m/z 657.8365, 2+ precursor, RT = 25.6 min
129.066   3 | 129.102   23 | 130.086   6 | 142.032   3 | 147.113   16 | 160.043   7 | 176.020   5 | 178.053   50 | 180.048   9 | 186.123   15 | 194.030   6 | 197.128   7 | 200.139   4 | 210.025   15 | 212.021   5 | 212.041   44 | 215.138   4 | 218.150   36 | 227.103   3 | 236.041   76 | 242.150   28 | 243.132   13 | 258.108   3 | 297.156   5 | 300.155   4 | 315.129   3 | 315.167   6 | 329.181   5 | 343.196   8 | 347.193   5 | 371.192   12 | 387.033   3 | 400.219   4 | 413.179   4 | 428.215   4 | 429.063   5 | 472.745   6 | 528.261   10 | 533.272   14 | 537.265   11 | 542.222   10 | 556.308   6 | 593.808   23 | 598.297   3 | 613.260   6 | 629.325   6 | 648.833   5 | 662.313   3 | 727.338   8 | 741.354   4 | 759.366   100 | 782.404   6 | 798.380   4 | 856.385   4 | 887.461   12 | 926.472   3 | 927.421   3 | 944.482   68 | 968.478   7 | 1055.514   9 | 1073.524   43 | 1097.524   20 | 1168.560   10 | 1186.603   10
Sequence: GALEGKPEWEAK
Confidence in the match: almost certain
Mods: none
Explained intensity: 70%
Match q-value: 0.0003
Residues whose order the peaks leave open: none
Annotated peaks: y_6+ = 759.366, y_8+ = 944.482, y_9+ = 1073.524, y_2+ = 218.150, b_3+ = 242.150, y_10++ = 593.808, y_1-H2O+ = 129.102, b_10+ = 1097.524, y_1+ = 147.113, int GK = 186.123, y_4+ = 533.272, int LE = 243.132, b_4+ = 371.192, y_7+ = 887.461, y_9++ = 537.265, b_11+ = 1168.560, y_9-H2O++ = 528.261, int PEWE = 542.222, y_10+ = 1186.603, y_9-H2O+ = 1055.514, a_4+ = 343.196, b_9+ = 968.478, int PEWEA = 613.260, y_1-NH3+ = 130.086, int EGK = 315.167, y_8++ = 472.745, b_8+ = 782.404, b_6+ = 556.308, y_11++ = 629.325, parent-H2O++ = 648.833, y_3+ = 347.193, y_3-H2O+ = 329.181, int EGK-H2O = 297.156, y_2-H2O+ = 200.139, y_6-H2O+ = 741.354, int LE-CO = 215.138, int PEW = 413.179, int LEG = 300.155, b_5+ = 428.215, a_5+ = 400.219, b_2+ = 129.066, y_5+ = 662.313, y_8-H2O+ = 926.472, int PE = 227.103

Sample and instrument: Protein digestion was performed with trypsin. The mass spectrometer used was LTQ Orbitrap Elite, with HCD as the fragmentation method.